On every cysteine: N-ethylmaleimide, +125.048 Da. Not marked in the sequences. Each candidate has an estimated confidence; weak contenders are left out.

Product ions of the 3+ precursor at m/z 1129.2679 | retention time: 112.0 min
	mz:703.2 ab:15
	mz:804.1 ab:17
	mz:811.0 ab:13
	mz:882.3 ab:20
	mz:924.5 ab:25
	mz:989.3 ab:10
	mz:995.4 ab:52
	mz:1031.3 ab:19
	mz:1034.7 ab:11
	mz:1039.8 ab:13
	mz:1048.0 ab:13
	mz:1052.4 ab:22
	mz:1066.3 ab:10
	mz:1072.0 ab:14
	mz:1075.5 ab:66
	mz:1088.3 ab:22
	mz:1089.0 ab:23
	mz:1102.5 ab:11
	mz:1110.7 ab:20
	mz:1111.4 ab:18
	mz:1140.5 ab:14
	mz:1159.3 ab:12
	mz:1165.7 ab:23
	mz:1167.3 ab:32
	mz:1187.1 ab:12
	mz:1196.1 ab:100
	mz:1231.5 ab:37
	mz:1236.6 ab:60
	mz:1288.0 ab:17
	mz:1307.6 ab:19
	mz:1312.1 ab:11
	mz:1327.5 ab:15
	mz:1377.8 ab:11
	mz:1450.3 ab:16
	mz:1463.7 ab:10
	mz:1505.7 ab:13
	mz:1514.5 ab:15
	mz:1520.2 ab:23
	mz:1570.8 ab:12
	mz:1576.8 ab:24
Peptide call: IADEVVAIIAGLAATEVEGVSSMAGNITNELISK
Reliability: 0.90
Modifications: none
Formula: C146H249N37O52S
Mass error: +3.6 ppm
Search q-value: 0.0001
Neutral mass: 3384.782 Da
Annotated peaks:
	mz:703.2 ab:15 y6
	mz:804.1 ab:17 y7
	mz:811.0 ab:13 y16++
	mz:882.3 ab:20 ?
	mz:924.5 ab:25 b9
	mz:989.3 ab:10 y19++
	mz:995.4 ab:52 b10
	mz:1031.3 ab:19 ?
	mz:1034.7 ab:11 ?
	mz:1039.8 ab:13 y20++
	mz:1048.0 ab:13 ?
	mz:1052.4 ab:22 b11
	mz:1066.3 ab:10 ?
	mz:1072.0 ab:14 ?
	mz:1075.5 ab:66 y21++
	mz:1088.3 ab:22 y10
	mz:1089.0 ab:23 ?
	mz:1102.5 ab:11 ?
	mz:1110.7 ab:20 ?
	mz:1111.4 ab:18 y22++
	mz:1140.5 ab:14 b24-H2O++
	mz:1159.3 ab:12 y11
	mz:1165.7 ab:23 b12
	mz:1167.3 ab:32 y23++
	mz:1187.1 ab:12 y24-H2O++
	mz:1196.1 ab:100 y24++
	mz:1231.5 ab:37 y25++
	mz:1236.6 ab:60 b13
	mz:1288.0 ab:17 y26++
	mz:1307.6 ab:19 b14
	mz:1312.1 ab:11 ?
	mz:1327.5 ab:15 ?
	mz:1377.8 ab:11 ?
	mz:1450.3 ab:16 ?
	mz:1463.7 ab:10 b30++
	mz:1505.7 ab:13 ?
	mz:1514.5 ab:15 ?
	mz:1520.2 ab:23 b31++
	mz:1570.8 ab:12 ?
	mz:1576.8 ab:24 b32++

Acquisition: enzyme=trypsin. Spectra from Orbitrap Fusion Lumos, fragmentation method CID. MS2 resolution: low (0.5 m/z tolerance).